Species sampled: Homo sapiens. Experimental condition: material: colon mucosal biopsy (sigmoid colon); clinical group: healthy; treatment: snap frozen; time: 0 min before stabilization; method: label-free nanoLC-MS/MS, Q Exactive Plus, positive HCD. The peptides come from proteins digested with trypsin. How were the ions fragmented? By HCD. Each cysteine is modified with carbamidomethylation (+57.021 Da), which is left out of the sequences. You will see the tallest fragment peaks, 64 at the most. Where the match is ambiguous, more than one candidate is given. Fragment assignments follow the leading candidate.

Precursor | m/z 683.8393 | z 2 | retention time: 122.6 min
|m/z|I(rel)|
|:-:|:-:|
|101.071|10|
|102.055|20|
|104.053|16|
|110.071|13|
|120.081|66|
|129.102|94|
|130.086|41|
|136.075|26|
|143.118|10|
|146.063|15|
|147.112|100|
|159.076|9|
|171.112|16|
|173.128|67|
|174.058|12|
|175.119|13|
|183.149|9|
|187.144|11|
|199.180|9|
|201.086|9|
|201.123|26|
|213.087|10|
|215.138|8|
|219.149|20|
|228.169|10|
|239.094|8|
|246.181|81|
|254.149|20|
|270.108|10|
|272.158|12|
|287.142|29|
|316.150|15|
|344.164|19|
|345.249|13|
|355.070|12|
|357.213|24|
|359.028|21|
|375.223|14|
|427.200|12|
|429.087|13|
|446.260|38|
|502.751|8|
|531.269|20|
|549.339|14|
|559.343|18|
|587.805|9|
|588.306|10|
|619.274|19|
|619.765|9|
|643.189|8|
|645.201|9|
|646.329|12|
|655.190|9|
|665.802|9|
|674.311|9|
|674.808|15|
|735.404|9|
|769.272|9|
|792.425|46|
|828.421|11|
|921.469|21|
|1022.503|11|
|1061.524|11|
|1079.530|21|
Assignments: 147.112 y1; 246.181 y2; 345.249 y3; 549.339 y5; 735.404 y7; 792.425 y8; 921.469 y9; 1022.503 y10; 1079.530 y11; 129.102 y1-H2O; 130.086 y1-NH3; 228.169 y2-H2O; 502.751 y10-H2O 2+; 1061.524 y11-H2O; 531.269 y11-H2O 2+; 587.805 y12-H2O 2+; 588.306 y12-NH3 2+; 254.149 internal LGT-H2O; 272.158 internal LGT; 102.055 immonium E; 104.053 immonium M; 120.081 immonium F
Ranking:
1. (carb)-MLGTEGGEGFVVK, probability 0.99
Modified residues: carbamylation on the N-terminus; Monoisotopic mass: 1365.6599 Da; Intensity explained: 50%; Order not shown by the fragments: M1-L2, G7-E8, G9-F10